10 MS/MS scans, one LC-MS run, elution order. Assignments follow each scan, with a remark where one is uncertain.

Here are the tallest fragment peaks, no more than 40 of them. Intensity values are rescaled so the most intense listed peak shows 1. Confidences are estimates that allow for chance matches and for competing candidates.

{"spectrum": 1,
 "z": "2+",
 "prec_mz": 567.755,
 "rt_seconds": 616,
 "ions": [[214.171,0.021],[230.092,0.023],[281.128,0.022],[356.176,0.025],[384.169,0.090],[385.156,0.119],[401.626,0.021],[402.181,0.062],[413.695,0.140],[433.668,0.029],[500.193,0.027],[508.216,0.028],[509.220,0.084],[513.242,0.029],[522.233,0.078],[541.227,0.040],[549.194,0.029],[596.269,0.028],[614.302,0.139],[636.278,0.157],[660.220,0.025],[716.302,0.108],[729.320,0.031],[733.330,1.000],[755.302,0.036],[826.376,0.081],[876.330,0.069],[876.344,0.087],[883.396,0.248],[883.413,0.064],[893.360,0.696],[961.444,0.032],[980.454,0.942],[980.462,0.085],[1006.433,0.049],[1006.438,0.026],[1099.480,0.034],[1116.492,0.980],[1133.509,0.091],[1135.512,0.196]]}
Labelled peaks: y(4) (522.233) | y(5) (636.278) | y(6) (733.330) | y(7) (893.360) | y(8) (1006.438) | b(3) (402.181) | y(6)-17 (716.302) | y(7)-17 (876.330) | b(3)-18 (384.169) | b(3)-17 (385.156) | b(6)-18 (755.302) | int. PNC[+57.0215]Q (500.193)
Proposed sequence: QIC[+57.0215]PNC[+57.0215]QSK
Match confidence: almost certain
Runners-up: n/a
Neutral mass: 1133.495 Da

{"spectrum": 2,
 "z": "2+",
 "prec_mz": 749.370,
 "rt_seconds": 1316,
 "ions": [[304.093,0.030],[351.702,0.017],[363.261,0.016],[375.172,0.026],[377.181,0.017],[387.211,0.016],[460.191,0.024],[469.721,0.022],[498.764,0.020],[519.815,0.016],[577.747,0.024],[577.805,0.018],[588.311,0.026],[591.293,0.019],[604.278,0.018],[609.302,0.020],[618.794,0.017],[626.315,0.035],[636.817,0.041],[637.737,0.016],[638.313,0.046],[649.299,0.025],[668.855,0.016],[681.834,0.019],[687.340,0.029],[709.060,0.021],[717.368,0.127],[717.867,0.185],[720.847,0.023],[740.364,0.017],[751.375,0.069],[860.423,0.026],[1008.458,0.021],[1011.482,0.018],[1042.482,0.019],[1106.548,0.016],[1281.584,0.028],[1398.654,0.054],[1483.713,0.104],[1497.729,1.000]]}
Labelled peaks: y(6) (638.313) | y(12)(2+) (626.315) | y(13) (1398.654) | b(4) (375.172) | b(8) (860.423) | y(10)-17 (1106.548) | parent-64(2+) (717.368) | parent-18(2+) (740.364) | parent (1497.729) | parent-64(2+) 13C (717.867)
Proposed sequence: VM[+15.9949]AGLDKEFSGEAK
Match confidence: highly likely
Runners-up: n/a
Neutral mass: 1496.725 Da

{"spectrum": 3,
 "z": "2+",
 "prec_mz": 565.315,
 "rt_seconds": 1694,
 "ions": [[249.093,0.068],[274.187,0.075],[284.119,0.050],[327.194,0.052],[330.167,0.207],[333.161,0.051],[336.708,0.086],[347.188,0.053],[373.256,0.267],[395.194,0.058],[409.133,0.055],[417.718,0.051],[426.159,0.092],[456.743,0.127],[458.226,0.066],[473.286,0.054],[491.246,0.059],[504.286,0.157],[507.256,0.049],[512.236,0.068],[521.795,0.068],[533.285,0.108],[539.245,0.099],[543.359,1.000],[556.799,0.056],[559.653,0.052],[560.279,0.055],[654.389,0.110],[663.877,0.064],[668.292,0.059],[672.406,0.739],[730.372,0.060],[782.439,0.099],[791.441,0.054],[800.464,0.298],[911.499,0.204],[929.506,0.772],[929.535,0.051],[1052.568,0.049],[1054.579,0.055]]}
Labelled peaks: y(2) (274.187) | y(3) (373.256) | y(5) (543.359) | y(6) (672.406) | y(6)(2+) (336.708) | y(7) (800.464) | y(8) (929.506) | y(9)(2+) (521.795) | b(3) (330.167) | b(4) (458.226) | y(6)-18 (654.389) | y(8)-18 (911.499) | y(8)-17(2+) (456.743) | parent-17(2+) (556.799)
Proposed sequence: SLEQEGLVVR
Match confidence: almost certain
Runners-up: n/a
Neutral mass: 1128.615 Da

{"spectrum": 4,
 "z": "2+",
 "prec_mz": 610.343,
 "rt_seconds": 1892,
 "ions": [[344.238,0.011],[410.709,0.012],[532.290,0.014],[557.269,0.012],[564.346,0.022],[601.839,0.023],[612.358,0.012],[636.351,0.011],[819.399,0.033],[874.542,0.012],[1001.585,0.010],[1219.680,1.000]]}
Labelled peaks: y(4) (564.346) | b(5) (557.269) | b(7) (819.399) | parent-17(2+) (601.839) | parent (1219.680)
Proposed sequence: LGRDDVYLLR
Match confidence: highly likely
Runners-up: n/a
Neutral mass: 1218.671 Da

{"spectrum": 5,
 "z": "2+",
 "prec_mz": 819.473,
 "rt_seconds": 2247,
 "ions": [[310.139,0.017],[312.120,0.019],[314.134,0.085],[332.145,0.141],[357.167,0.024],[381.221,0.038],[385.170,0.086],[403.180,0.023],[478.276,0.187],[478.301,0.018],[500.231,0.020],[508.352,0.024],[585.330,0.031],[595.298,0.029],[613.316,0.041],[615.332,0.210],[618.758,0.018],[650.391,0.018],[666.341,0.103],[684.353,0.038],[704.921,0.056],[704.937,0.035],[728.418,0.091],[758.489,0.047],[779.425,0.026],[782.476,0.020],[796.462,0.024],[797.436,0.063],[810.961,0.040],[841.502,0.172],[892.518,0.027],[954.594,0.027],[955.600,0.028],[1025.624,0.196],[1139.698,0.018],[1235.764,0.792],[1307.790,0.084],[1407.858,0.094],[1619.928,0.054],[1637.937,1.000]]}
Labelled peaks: y(3) (381.221) | y(4) (478.276) | y(5) (615.332) | y(6) (728.418) | y(7) (841.502) | y(8) (954.594) | y(9) (1025.624) | y(11) (1235.764) | y(13) (1407.858) | b(3) (332.145) | b(4) (403.180) | b(5) (500.231) | b(6) (613.316) | b(7) (684.353) | b(8) (797.436) | b(3)-18 (314.134) | b(4)-18 (385.170) | b(6)-18 (595.298) | b(7)-18 (666.341) | b(8)-18 (779.425) | b(9)-18 (892.518) | parent-17(2+) (810.961) | parent (1637.937) | y(8) 13C (955.600)
Proposed sequence: TETAPIALILHPHPK
Match confidence: almost certain
Runners-up: n/a
Neutral mass: 1636.931 Da

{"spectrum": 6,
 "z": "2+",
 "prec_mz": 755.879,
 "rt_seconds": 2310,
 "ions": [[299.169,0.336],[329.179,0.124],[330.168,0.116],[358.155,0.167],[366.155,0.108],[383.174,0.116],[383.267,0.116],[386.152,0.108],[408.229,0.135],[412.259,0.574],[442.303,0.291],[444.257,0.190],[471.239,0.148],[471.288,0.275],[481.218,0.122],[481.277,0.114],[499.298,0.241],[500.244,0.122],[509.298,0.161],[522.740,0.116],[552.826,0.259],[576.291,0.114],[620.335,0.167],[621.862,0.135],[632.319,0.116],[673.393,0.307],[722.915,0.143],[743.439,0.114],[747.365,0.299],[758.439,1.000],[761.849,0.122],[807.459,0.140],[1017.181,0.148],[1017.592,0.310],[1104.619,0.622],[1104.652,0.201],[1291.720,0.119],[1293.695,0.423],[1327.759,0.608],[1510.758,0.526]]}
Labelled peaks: y(11) (1293.695) | b(4) (386.152) | b(5)-18 (481.218) | a(4) (358.155) | parent-17(2+) (747.365)
Proposed sequence: C[+57.0215]GPALPDHFLEVR
Match confidence: about even
Runners-up: n/a
Neutral mass: 1509.743 Da

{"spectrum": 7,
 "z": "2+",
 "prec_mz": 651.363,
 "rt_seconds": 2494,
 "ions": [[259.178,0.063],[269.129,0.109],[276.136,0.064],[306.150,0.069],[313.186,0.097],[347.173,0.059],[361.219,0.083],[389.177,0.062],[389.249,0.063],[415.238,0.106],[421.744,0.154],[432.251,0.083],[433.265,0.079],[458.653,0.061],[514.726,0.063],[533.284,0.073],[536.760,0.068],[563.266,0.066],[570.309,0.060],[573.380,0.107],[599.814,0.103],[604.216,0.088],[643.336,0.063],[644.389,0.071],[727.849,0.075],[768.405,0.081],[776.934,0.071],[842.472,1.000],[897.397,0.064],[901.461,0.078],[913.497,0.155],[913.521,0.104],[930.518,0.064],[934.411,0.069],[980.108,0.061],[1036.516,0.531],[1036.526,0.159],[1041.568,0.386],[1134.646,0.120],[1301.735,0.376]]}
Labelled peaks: y(5) (573.380) | y(8) (842.472) | y(8)(2+) (421.744) | y(9) (913.521) | y(11) (1041.568) | parent (1301.735) | int. FGA (276.136) | int. FGAA (347.173)
Proposed sequence: LFGAAPGDITALR
Match confidence: highly likely
Runners-up: n/a
Neutral mass: 1300.711 Da

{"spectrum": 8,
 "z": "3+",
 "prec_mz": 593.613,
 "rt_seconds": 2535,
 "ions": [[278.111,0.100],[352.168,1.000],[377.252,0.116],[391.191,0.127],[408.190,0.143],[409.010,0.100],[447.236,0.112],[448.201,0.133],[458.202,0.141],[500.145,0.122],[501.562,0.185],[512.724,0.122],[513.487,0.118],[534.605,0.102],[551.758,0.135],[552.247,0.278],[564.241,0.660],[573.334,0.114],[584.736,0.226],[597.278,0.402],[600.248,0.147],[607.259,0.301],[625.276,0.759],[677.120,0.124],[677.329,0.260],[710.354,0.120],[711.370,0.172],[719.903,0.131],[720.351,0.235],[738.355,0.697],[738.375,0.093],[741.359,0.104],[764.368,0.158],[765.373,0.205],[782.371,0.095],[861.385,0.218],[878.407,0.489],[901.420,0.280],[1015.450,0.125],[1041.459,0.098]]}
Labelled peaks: y(6) (564.241) | y(7) (677.329) | y(8) (764.368) | y(9) (878.407) | y(10) (1041.459) | b(3) (352.168) | b(5) (625.276) | b(6) (738.355) | b(7) (901.420) | b(8) (1015.450) | b(9)(2+) (551.758) | y(9)-17 (861.385) | y(10)-17(2+) (512.724) | b(5)-18 (607.259) | b(6)-18 (720.351) | a(5) (597.278)
Proposed sequence: HDVSWLYNSLDGMGGK
Match confidence: highly likely
Runners-up: n/a
Neutral mass: 1777.817 Da

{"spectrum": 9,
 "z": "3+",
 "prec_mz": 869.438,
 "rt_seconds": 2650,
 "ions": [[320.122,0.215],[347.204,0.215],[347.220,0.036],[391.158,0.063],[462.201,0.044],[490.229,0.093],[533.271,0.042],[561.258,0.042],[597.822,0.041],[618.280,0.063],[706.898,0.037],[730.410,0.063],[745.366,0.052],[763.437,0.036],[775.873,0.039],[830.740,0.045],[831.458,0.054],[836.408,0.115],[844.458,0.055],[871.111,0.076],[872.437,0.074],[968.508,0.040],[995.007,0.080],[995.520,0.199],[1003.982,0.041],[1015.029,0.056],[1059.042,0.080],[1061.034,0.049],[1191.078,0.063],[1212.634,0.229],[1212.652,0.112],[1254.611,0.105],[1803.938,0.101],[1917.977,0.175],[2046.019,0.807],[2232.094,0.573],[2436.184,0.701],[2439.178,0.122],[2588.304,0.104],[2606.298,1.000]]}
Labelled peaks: y(6) (730.410) | y(7) (831.458) | y(8) (968.508) | y(10) (1212.634) | y(14)(2+) (844.458) | y(16) (1917.977) | y(17)(2+) (995.007) | y(18) (2046.019) | y(19)(2+) (1059.042) | y(20) (2232.094) | y(22) (2436.184) | y(23)(3+) (836.408) | b(5) (490.229) | b(6) (561.258) | b(7) (618.280) | y(10)-18(2+) (597.822) | a(6) (533.271) | parent (2606.298) | int. GFD (320.122) | int. AGFD (391.158)
Proposed sequence: VAGFDAGADDYLAKPFHTEELLAR
Match confidence: highly likely
Runners-up: n/a
Neutral mass: 2605.292 Da

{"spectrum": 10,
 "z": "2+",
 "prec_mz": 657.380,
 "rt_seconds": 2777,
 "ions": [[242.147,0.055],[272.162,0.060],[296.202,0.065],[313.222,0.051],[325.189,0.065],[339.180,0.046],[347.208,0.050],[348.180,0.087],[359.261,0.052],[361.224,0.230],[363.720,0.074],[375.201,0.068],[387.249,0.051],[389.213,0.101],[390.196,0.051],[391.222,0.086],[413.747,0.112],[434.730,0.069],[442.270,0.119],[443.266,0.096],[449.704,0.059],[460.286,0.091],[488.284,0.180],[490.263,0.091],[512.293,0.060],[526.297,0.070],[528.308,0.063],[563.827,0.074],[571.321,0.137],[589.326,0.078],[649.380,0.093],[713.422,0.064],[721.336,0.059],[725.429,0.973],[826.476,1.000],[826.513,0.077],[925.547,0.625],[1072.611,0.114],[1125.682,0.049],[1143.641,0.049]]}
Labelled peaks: y(4) (442.270) | y(7) (725.429) | y(8) (826.476) | y(8)(2+) (413.747) | y(9) (925.547) | y(10) (1072.611) | y(11) (1143.641) | b(3) (242.147) | b(4) (389.213) | b(5) (488.284) | b(6) (589.326) | y(10)-17(2+) (528.308) | y(11)-17(2+) (563.827) | b(6)-18 (571.321) | a(4) (361.224) | a(5) (460.286)
Proposed sequence: GLAFVTPVSLGPR
Match confidence: almost certain
Runners-up: n/a
Neutral mass: 1312.745 Da

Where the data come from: This one is from Caulobacter vibrioides NA1000. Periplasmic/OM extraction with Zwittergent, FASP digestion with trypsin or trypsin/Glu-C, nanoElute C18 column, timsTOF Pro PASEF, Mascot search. Digestion: trypsin. These spectra were measured on timsTOF Pro.